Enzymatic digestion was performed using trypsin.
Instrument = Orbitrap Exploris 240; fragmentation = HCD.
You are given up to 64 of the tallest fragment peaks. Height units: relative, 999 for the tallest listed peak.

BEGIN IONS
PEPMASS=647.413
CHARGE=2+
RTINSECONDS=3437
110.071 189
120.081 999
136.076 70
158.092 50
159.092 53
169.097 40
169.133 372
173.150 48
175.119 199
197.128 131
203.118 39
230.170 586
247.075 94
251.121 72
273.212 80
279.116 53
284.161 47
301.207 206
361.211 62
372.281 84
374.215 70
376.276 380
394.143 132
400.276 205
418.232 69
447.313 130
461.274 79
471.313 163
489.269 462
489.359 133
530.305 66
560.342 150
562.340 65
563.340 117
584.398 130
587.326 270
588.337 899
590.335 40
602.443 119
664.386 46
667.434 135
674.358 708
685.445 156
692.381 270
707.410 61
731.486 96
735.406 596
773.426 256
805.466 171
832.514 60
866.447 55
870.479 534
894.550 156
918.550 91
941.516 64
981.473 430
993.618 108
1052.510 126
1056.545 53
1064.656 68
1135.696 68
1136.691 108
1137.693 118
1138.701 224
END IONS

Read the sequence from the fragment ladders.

The precursor's neutral mass is 1292.811 Da, given m/z 647.413 and charge 2+.

y series, reading in from the C-terminus, initial value water plus a proton (19.018):
y1 376.276: +357.258 = K(+229.16)
y2 489.359: +113.083 = L/I
y3 602.443: +113.084 = L/I
y4 731.486: +129.043 = E
y5 894.550: +163.064 = Y
y6 993.618: +99.068 = V
What is left from the last y ion to MH+: 300.20 = A with the terminal +229.16

b ladder from the N-terminus, baseline proton = 1.007:
b1 301.207: +300.200 = A with the terminal +229.16
b2 400.276: +99.069 = V
b3 563.340: +163.064 = Y
b4 692.381: +129.041 = E
b5 805.466: +113.085 = L/I
b6 918.550: +113.084 = L/I
Gap between the last b ion and the whole peptide (MH+, less water): 357.26 = K(+229.16)

The peptide matched here is [TMT6plex]-AVYELLK[TMT6plex]; its mass is calculated as 1292.811 Da. Note that the steps do not separate L from I.

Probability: 99%
Peak identities: 376.276 y1, 489.359 y2, 602.443 y3, 731.486 y4, 894.550 y5, 993.618 y6, 301.207 b1, 400.276 b2, 563.340 b3, 692.381 b4, 805.466 b5, 918.550 b6, 273.212 a1, 372.281 a2, 664.386 a4, 136.076 immonium Y, 230.170 whole tag